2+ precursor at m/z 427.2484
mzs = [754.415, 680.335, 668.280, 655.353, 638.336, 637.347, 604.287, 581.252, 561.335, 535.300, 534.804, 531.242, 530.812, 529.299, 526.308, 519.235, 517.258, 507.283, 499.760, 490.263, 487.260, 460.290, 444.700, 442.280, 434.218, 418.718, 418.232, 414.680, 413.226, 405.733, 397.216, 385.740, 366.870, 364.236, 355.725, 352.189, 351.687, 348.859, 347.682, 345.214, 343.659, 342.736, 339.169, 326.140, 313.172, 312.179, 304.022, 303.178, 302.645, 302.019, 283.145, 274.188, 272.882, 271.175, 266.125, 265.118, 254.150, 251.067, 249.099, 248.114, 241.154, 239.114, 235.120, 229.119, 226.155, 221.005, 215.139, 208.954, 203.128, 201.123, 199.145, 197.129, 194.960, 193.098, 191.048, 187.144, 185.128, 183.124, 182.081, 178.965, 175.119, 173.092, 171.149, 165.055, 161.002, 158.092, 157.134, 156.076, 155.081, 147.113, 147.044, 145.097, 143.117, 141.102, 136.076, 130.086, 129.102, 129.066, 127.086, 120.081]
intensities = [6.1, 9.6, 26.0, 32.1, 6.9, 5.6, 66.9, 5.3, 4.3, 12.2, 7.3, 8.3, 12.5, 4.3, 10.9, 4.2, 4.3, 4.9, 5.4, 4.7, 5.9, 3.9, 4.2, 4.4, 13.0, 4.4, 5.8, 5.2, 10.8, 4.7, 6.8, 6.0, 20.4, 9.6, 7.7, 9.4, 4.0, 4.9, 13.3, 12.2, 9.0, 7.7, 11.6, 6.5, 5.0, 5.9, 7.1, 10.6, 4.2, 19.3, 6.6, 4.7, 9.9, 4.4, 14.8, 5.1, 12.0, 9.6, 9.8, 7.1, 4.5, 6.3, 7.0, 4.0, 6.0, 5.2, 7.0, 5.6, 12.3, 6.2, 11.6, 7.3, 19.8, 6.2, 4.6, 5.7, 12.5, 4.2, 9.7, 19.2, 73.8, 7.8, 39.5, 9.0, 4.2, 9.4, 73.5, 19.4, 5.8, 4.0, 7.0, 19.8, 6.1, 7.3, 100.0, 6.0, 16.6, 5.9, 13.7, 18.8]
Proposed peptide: VVELTHR
Probability correct: 99%
Other contenders: none in contention
Elemental formula: C37H64N12O11
Calculated mass: 852.4818 Da
Precursor mass error: +0.6 ppm
Intensity explained: 17%
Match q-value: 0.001
From protein: Uncharacterized protein (PTSG_13089, F2UQ49)
Position in protein: 385-391
Protein's organism: Salpingoeca rosetta
Residues the ladder does not order: none
Fragment annotation: 175.119 y1 | 171.149 a2 | 655.353 y5 | 199.145 b2 | 526.308 y4 | 413.226 y3 | 158.092 y1-NH3 | 754.415 y6 | 312.179 y2 | 637.347 y5-H2O

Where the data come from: Protease used: trypsin.